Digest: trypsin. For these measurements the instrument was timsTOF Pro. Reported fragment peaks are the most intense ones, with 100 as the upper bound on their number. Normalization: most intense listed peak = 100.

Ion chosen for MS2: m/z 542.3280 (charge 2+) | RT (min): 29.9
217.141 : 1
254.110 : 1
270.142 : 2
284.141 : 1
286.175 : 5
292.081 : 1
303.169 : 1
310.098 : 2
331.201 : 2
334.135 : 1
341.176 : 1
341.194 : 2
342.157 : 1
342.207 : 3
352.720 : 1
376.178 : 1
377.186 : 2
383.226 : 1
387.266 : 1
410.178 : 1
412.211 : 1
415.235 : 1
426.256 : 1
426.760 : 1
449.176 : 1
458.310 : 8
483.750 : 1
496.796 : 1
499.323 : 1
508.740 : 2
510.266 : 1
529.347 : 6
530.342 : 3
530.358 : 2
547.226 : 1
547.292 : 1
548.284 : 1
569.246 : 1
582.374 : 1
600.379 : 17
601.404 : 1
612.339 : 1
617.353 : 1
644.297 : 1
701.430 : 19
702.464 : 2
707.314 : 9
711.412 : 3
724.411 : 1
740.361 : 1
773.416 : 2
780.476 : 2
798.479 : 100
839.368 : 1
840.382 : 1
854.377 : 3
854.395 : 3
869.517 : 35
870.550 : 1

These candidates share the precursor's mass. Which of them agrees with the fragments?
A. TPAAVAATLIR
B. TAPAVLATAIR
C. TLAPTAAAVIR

Select C (TLAPTAAAVIR). The number of matched b and y ions is 2 for A, 2 for B and 9 for C.

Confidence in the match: 99%
Ion assignments: 798.479 -> y8, 869.517 -> y9, 701.430 -> y7, 600.379 -> y6, 458.310 -> y4, 529.347 -> y5, 286.175 -> b3, 342.207 -> y7-H2O++, 270.142 -> int(APT), 780.476 -> y8-H2O, 383.226 -> b4, 387.266 -> y3, 426.760 -> y9-H2O++ iso1, 426.256 -> y9-H2O++